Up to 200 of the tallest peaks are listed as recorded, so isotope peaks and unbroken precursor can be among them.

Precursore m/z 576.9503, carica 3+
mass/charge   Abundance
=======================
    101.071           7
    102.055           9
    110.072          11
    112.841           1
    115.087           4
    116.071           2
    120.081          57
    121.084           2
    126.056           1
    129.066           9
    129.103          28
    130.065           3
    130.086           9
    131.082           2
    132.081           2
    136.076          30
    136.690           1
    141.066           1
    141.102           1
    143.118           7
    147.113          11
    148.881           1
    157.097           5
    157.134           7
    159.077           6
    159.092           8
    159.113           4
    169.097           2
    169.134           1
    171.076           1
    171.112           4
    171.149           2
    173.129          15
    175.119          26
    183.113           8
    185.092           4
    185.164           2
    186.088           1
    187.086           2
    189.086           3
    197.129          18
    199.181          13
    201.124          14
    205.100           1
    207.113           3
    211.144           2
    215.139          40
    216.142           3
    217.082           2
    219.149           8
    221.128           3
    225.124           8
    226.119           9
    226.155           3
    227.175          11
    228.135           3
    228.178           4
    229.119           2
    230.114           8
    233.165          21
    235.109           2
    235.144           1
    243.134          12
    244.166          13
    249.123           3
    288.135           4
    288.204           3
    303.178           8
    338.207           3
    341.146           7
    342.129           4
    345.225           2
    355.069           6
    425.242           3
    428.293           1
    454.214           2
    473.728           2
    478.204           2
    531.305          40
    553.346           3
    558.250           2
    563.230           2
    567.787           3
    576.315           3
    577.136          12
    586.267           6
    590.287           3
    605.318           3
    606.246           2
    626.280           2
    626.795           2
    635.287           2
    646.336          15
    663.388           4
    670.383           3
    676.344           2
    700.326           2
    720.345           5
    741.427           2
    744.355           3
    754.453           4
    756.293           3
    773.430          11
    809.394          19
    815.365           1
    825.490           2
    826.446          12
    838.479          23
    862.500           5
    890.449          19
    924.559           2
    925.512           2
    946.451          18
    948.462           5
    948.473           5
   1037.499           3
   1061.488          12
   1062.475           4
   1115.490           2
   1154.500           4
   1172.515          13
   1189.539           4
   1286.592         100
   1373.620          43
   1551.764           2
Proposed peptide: ELLSPQDHYDWGLR
P(correct): 99%
Calculated mass: 1727.8267 Da | Precursor error: +1.4 ppm | Bonds covered: 12 of 13 | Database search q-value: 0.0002 | Species: Trypanosoma brucei | Observed mass: 1727.829 Da | Order not fixed by the main ion series: E1-L2
Peak labels:
- 175.119: y1
- 288.204: y2
- 345.225: y3
- 531.305: y4
- 646.336: y5
- 809.394: y6
- 946.451: y7
- 473.728: y7^2+
- 1061.488: y8
- 1189.539: y9
- 1286.592: y10
- 1373.620: y11
- 243.134: b2
- 1172.515: y9-17
- 586.267: y9-18^2+
- 635.287: y10-17^2+
- 225.124: b2-18
- 338.207: b3-18
- 425.242: b4-18
- 102.055: a1
- 215.139: a2
- 143.118: int(GL-28)
- 157.097: int(SP-28)
- 171.112: int(GL)
- 173.129: int(LS-28)
- 183.113: int(LS-18)
- 185.092: int(SP)
- 199.181: int(LL-28)
- 201.124: int(LS)
- 226.119: int(PQ)
- 227.175: int(LL)
- 341.146: int(PQD)
- 478.204: int(PQDH)
- 756.293: int(PQDHYD)
- 101.071: imm Q
- 110.072: imm H
- 136.076: imm Y
- 159.092: imm W
- 216.142: a2 isotope
- 228.178: int(LL) isotope

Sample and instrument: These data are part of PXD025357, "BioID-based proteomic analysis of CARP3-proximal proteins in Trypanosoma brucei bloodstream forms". The sample under study is from Trypanosoma brucei. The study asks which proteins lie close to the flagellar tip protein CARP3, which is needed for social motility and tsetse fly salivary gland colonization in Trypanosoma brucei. The sample: material: cells; time: bloodstream form. Proteins were digested with trypsin. MS/MS acquired on Q Exactive. The peak lists were processed by MaxQuant, which moves fragments of known charge to their 1+ m/z.